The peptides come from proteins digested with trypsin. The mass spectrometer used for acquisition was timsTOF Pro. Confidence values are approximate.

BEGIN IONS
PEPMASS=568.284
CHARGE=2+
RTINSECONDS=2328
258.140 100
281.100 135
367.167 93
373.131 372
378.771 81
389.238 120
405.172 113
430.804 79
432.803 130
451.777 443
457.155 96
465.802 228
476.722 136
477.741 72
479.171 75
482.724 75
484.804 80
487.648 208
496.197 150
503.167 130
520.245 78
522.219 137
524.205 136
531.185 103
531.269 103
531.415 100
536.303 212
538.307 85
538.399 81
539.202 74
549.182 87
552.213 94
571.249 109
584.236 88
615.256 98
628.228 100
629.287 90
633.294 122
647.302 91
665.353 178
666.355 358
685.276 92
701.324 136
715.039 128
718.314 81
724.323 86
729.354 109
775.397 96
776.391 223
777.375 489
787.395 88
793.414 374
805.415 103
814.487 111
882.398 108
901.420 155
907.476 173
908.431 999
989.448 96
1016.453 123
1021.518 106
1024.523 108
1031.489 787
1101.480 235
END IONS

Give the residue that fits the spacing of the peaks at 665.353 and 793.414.
The separation is 128.061, consistent with glutamine (Q) at residue mass 128.059.

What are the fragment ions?
389.238 [y3 +IEK], 536.303 [y4 +F], 665.353 [y5 +E], 793.414 [y6 +Q], 908.431 [y7 +D], 1021.518 [y8 +L], 989.448 [b8], 258.140 [y2-H2O], 775.397 [y6-H2O], 776.391 [y6-NH3], 373.131 [int(DQE)], 405.172 [int(QEF)]

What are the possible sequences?
NLDQEFIEK
P(correct): 99%
Alternative assignments: nothing close

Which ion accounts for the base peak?
The identity of the m/z 908.431 peak is y7: the last 7 residues (DQEFIEK), charge 1+.